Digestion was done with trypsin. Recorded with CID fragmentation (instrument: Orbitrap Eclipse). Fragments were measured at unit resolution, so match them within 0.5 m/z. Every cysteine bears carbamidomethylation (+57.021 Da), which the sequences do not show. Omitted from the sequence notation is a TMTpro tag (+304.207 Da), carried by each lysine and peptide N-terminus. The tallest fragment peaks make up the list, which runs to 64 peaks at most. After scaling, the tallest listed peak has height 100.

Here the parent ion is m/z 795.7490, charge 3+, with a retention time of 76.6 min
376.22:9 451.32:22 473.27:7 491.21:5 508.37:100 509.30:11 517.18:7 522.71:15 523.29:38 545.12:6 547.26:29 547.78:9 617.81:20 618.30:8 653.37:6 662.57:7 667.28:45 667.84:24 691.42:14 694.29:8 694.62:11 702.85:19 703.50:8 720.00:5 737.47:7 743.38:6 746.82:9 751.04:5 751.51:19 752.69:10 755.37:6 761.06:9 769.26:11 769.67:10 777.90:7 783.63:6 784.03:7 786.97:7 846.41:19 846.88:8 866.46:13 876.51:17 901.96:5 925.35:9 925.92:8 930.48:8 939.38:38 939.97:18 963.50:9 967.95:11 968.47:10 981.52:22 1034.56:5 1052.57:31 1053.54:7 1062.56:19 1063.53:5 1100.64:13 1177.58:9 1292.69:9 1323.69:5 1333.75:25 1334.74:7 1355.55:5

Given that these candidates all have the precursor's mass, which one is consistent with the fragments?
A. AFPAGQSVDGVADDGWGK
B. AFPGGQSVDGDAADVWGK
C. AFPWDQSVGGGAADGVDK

Candidate A.

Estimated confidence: 0.99
Fragment assignments:
451.32  y1+
508.37  y2+
751.51  y4+
866.46  y5+
981.52  y6+
1052.57  y7+
1323.69  y10+
662.57  y10++
755.37  y12++
523.29  b2+
691.42  b4+
876.51  b6+
963.50  b7+
1062.56  b8+
1177.58  b9+
617.81  b10++
1333.75  b11+
667.28  b11++
846.41  b15++
939.38  b16++
967.95  b17++
653.37  y10-H2O++
930.48  b16-H2O++
376.22  b1+ or y4++
702.85  b12++ or y11-H2O++
509.30  y2+ 13C
752.69  y4+ 13C
1053.54  y7+ 13C
1063.53  b8+ 13C
1334.74  b11+ 13C